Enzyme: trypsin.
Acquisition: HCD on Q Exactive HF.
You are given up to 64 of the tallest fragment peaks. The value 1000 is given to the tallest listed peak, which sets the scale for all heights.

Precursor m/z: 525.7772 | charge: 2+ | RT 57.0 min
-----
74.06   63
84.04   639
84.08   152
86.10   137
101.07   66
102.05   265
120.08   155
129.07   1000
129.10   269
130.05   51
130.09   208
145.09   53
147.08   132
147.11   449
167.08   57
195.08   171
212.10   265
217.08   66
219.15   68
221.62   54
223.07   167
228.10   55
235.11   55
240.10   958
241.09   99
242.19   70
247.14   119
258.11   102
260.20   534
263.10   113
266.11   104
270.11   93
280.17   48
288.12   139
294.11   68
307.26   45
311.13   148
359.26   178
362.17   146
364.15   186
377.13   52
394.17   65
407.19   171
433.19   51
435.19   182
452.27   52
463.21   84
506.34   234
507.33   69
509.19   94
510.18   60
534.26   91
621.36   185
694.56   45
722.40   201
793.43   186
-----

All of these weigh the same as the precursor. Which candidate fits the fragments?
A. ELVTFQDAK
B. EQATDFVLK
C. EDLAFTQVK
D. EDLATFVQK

Answer: B
Matched b and y fragment ions: 1 for A, 7 for B, 1 for C and 1 for D.

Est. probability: 0.99
Fragment ions:
- 240.10: b2-H2O
- 84.04: Imm-E-H2O
- 260.20: y2
- 147.11: y1
- 129.10: y1-H2O
- 102.05: a1
- 506.34: y4
- 130.09: y1-NH3
- 722.40: y6
- 364.15: internal TDF
- 621.36: y5
- 435.19: internal ATDF
- 359.26: y3
- 120.08: Imm-F
- 84.08: Imm-K-NH3
- 311.13: b3-H2O
- 362.17: internal DFV
- 288.12: internal ATD
- 86.10: Imm-L/I
- 258.11: b2
- 270.11: internal ATD-H2O
- 242.19: y2-H2O
- 101.07: Imm-Q
- 74.06: Imm-T